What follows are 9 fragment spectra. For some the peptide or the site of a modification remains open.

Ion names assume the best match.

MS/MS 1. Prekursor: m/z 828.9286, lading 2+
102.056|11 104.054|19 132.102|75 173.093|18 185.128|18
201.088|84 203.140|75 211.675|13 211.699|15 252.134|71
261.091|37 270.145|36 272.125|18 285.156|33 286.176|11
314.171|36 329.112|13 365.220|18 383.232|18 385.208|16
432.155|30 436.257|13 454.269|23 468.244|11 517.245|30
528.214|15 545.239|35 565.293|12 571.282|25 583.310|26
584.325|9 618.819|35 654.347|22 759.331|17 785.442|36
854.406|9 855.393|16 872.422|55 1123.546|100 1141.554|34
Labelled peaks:
102.056 imm(E)
104.054 imm(M)
132.102 y1
173.093 int AT
185.128 y2-H2O
201.088 int AE
203.140 y2
252.134 int PAT-H2O
261.091 b2
270.145 int PAT
272.125 int AEA
285.156 int NGI
286.176 int ATL
314.171 y3-H2O
383.232 int LPAT
385.208 y4-H2O
432.155 b4
454.269 int PATLA
517.245 a5
528.214 b5-NH3
545.239 b5
583.310 int PATLAE
759.331 b7
785.442 y8
854.406 b8-H2O
855.393 b8-NH3
872.422 b8
1123.546 b11-H2O
1141.554 b11
First choice: MENGIVDLPATLAEAL (prob. 99%)
Precursor mass error: -0.8 ppm
Protein match: Glutamine synthetase (glnA, P12425)
Residues the ladder does not order: M1-E2, N3-G4, V6-D7, P9-T11, L12-E14

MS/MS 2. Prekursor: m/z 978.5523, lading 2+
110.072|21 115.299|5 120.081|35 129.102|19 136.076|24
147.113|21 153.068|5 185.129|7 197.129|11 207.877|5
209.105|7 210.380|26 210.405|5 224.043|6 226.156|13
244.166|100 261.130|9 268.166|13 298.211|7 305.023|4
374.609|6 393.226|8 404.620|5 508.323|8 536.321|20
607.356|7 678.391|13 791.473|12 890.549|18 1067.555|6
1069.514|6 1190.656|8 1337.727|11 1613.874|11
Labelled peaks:
110.072 imm(H)
120.081 imm(F)
129.102 y1-H2O
136.076 imm(Y)
147.113 y1
185.129 int AL
197.129 b2-H2O
209.105 int HA
226.156 y2-H2O
244.166 y2
268.166 b3-H2O
393.226 int ALHA
508.323 a5
536.321 b5
607.356 b6
678.391 b7
791.473 b8
890.549 b9
1190.656 b13
1337.727 b14
1613.874 b16
First choice: LTALHAALVN(deam)GGAFLYVPK (prob. 85%)
Precursor mass error: +1.0 ppm
Protein match: Iron-sulfur cluster assembly protein SufD (sufD, O32165)
Residues the ladder does not order: L1-H5, N10-A13, L15-Y16

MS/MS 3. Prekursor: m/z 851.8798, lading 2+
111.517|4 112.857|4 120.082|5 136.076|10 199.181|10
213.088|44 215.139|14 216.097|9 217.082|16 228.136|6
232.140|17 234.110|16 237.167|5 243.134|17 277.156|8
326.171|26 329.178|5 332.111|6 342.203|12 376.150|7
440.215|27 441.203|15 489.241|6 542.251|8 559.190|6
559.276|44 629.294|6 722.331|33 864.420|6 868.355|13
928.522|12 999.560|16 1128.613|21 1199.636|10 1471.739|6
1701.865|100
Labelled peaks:
136.076 imm(Y)
215.139 a2
216.097 y2-H2O
217.082 y2-NH3
234.110 y2
243.134 b2
326.171 int PDL
329.178 y3-H2O
332.111 int ESD
376.150 int YPD
440.215 int PDLN
441.203 b4-H2O
489.241 int LYPD
542.251 y5-NH3
559.276 y5
722.331 y6
868.355 b7
First choice: IEESDMYLYPDLNT (prob. 90%)
Precursor mass error: +0.4 ppm
Protein match: Glutamine synthetase (glnA, P12425)
Residues the ladder does not order: I1-E2, E3-Y7, P10-L12, N13-T14

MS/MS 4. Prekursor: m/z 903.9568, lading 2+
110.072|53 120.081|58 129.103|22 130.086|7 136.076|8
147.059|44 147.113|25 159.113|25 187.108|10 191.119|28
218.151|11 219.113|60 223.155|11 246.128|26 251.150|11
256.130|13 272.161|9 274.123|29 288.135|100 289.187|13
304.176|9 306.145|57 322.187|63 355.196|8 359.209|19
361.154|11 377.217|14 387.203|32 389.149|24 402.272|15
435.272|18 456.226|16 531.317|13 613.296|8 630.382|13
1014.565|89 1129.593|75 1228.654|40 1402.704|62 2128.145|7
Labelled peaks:
120.081 imm(F)
129.103 y1-H2O
130.086 y1-NH3
147.113 y1
159.113 int SV-CO
187.108 int SV
191.119 a2
218.151 y2
219.113 b2
246.128 int VC[+71.0371]-CO
272.161 y3-NH3
274.123 int VC[+71.0371]
288.135 b3-H2O
289.187 y3
306.145 b3
361.154 int SVC[+71.0371]
387.203 b4-H2O
389.149 int C[+71.0371]VN[+0.9840]
402.272 y4
531.317 y5
613.296 int PTWVE
630.382 y6
1014.565 y9
1129.593 y10
1228.654 y11
1402.704 y12
First choice: FASVC[+71.0371]VN[+0.9840]PTWVELAAK (prob. 90%)
Protein match: Deoxyribose-phosphate aldolase (deoC, P39121)

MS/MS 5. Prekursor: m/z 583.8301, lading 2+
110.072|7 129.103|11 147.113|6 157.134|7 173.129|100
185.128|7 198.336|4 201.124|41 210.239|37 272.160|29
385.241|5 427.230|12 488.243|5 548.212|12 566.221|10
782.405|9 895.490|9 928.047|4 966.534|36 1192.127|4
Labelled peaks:
110.072 imm(H)
129.103 y1-H2O
147.113 y1
157.134 int AL-CO
173.129 a2
185.128 int AL
201.124 b2
272.160 b3
385.241 b4
427.230 y3
782.405 y6
895.490 y7
966.534 y8
First choice: TVALVQQHE(me)K (prob. 90%)
Precursor mass error: +0.1 ppm
Protein match: UPF0342 protein YheA (yheA, O07542)
Residues the ladder does not order: T1-V2, V5-Q7, H8-E9

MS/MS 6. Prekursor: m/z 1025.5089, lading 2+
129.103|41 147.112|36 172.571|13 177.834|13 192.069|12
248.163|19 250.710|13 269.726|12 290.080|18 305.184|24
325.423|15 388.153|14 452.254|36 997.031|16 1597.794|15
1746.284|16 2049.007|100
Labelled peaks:
129.103 y1-H2O
147.112 y1
248.163 y2
290.080 b2
305.184 y3
452.254 y4
1597.794 b14
First choice: C[+71.0371]DANISLRPIGQEEFGTK via the M+1 peak (prob. 90%)
Protein match: Aspartyl/glutamyl-tRNA(Asn/Gln) amidotransferase subunit B (gatB, O30509)

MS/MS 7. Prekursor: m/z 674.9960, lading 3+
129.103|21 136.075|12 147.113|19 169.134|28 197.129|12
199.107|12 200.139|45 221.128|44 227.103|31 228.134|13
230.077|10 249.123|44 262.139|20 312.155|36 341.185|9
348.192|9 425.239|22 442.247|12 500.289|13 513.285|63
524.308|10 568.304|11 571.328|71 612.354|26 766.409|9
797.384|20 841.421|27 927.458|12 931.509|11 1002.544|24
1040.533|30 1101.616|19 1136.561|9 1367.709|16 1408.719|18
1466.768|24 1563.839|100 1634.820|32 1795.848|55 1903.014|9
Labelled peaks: nothing assigned
First choice: unassigned

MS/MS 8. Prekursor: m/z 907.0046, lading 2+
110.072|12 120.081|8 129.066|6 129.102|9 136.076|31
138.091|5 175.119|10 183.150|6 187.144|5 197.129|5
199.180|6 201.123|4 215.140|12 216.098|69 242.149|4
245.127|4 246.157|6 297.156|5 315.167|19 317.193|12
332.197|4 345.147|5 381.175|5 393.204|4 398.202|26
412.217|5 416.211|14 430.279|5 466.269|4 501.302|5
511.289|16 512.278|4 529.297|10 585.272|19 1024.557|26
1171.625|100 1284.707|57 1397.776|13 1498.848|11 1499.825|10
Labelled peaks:
120.081 imm(F)
175.119 y1
187.144 int TL-CO
197.129 int TL-H2O
201.123 int VT
215.140 int TL
216.098 b2
246.157 y2
297.156 b3-H2O
315.167 b3
317.193 y3
398.202 b4-H2O
416.211 b4
430.279 y4
501.302 a5
511.289 b5-H2O
512.278 b5-NH3
529.297 b5
1024.557 y10
1171.625 y11
1284.707 y12
1397.776 y13
1498.848 y14
First choice: TNVTLIFNAN(-nh3)QALLAAR (prob. 30%); TNVTLIFN(-nh3)ANQALLAAR (prob. 30%); TNVTLIFNANQ(-nh3)ALLAAR (prob. 10%)
The site of the modification is ambiguous.

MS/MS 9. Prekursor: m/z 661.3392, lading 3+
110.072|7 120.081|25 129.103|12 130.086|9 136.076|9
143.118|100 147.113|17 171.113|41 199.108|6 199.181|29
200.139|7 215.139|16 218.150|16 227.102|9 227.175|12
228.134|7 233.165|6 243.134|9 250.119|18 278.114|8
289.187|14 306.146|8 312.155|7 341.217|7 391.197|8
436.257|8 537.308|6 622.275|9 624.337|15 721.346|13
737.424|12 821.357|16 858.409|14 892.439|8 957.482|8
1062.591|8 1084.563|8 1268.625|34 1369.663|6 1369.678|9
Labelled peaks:
120.081 imm(F)
129.103 y1-H2O
130.086 y1-NH3
143.118 a2
147.113 y1
171.113 b2
199.108 int PE-CO
200.139 y2-H2O
215.139 int LE-CO
218.150 y2
227.102 int PE
228.134 int QV
243.134 int LE
289.187 y3
391.197 int TFAA
436.257 y4
537.308 y5
624.337 y6
737.424 y7
821.357 b7
1062.591 y10
First choice: AVLEEEQVPEVLSTFAAK with a sodium ion in place of a proton (+21.982 Da) (unlocalised) (prob. 90%)
Protein match: Glutamate--tRNA ligase (gltX, P22250)

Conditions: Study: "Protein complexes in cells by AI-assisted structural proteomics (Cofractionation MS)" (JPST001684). The specimen is from Bacillus subtilis subsp. subtilis str. 168. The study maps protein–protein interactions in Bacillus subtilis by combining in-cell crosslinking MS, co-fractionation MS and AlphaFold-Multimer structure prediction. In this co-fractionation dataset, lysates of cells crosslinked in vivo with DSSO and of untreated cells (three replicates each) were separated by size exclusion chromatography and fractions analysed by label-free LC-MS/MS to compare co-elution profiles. The digestion used trypsin. MS instrument: Q Exactive.